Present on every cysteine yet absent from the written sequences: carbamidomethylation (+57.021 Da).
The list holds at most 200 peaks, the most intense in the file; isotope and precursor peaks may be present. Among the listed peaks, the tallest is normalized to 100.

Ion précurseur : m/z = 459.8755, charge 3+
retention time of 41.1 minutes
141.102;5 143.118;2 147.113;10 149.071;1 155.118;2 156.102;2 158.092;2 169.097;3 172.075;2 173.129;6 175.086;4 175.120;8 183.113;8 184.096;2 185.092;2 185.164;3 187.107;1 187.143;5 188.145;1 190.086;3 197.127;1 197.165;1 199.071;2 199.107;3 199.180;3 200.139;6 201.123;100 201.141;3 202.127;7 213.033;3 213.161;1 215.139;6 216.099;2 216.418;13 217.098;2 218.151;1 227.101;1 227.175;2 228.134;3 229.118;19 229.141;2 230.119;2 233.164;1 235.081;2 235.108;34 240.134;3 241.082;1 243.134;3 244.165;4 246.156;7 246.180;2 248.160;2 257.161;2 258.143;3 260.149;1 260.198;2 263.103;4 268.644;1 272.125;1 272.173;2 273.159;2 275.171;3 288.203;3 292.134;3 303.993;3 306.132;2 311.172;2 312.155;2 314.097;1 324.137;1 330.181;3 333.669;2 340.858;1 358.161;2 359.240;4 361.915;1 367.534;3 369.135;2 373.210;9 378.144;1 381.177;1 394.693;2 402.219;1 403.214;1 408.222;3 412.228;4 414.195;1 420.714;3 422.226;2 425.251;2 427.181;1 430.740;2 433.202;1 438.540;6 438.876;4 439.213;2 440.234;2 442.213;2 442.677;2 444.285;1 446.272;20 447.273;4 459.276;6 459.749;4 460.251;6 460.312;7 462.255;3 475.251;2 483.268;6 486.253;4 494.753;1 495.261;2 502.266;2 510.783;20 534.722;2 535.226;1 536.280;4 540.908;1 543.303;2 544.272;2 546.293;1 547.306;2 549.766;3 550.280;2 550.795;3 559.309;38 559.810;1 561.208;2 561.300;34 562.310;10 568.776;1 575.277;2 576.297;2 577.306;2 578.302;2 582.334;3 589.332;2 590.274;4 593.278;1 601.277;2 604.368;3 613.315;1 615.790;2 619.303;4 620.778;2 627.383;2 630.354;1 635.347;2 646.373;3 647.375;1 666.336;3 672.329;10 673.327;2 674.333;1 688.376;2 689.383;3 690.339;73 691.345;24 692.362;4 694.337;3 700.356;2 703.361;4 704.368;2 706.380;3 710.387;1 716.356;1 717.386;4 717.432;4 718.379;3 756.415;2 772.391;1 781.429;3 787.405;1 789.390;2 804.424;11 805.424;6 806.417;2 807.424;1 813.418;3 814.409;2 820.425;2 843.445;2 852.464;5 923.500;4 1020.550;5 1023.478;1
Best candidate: M(ox)DQFHLDDNVK (confidence 90%)
Elemental formula: C58H88N16O21S; Monoisotopic mass: 1376.6031 Da; Share of listed intensity explained: 5%; Cleavages seen: 7 of 10; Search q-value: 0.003; Source protein: Serine/threonine kinase 31 (STK31, A0AAA9TTV1)
Explained peaks:
147.11: y(1)
199.07: b(2)-CH4SO
246.18: y(2)
420.71: y(7)^2
438.54: p-CH4SO^3
438.88: p-CH4SO^3 M+1
439.21: p-CH4SO^3 M+2
475.25: y(4)
549.77: y(9)-NH3^2
590.27: y(5)
615.79: y(10)^2
703.36: y(6)
704.37: y(6) M+1

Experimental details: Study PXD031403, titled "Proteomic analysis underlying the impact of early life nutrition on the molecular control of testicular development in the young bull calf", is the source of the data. The origin of the sample is Bos taurus. Conditions of this sample: material: testes parenchyma. For digestion, trypsin was used. The instrument in this experiment was Q Exactive; ions were fragmented by HCD.